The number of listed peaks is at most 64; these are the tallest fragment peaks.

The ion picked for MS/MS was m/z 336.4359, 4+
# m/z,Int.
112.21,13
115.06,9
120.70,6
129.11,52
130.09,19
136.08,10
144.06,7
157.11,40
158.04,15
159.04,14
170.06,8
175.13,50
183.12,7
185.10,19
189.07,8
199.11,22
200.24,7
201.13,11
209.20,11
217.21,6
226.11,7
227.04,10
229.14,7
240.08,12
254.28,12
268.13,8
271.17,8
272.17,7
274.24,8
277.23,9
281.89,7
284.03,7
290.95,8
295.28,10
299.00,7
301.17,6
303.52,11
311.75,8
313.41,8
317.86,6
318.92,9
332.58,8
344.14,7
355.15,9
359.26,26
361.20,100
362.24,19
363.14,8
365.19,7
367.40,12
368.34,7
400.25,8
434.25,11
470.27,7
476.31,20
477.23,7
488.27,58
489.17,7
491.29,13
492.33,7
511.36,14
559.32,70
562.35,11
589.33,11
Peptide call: DKRPEKLDWR
Est. probability: 0.99
Elemental formula: C59H95N19O17
Calculated mass: 1341.7153 Da
Precursor mass error: -0.6 ppm
Neutral mass: 1341.714 Da
Order not fixed by the main ion series: D1-R3, P4-E5
Labelled peaks:
y_1-H2O: 157.11
y_1: 175.13
b_2-H2O: 226.11
y_4++: 295.28
y_5++: 359.26
y_2: 361.20
y_2 M+1: 362.24
b_3: 400.25
b_7++: 434.25
y_3: 476.31
y_3 M+1: 477.23
y_4: 589.33

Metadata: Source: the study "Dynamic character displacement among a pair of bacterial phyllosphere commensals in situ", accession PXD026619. The study covers Rhizobium sp. Leaf68 and Sphingomonas sp. Leaf257. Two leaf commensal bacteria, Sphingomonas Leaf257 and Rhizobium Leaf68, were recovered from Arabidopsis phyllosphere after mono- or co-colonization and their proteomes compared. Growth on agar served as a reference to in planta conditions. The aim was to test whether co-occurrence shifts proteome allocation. The protease here was trypsin. Instrument: Orbitrap Fusion (fragmentation by HCD). MS2 resolution: low (0.5 m/z tolerance).